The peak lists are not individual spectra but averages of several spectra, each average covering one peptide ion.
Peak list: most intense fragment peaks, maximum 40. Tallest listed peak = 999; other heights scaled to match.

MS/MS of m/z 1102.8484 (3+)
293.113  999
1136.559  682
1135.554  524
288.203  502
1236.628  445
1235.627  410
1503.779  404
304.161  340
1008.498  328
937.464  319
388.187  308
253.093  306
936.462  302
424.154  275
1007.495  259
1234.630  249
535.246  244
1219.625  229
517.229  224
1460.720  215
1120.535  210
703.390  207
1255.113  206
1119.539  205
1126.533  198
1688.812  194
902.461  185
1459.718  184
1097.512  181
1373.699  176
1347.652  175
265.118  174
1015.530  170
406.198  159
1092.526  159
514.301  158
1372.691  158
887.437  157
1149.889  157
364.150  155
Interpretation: HDVNFSVAQAAMEAFGDC(+57.02)IEVKEEIHGFR (60%)
Peak labels:
253.093,b2
1119.539,y19 2+
1688.812,y14
1347.652,y24 2+
1015.530,y8
887.437,y7

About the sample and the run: This one is from Escherichia coli. Peptide fragmentation: HCD.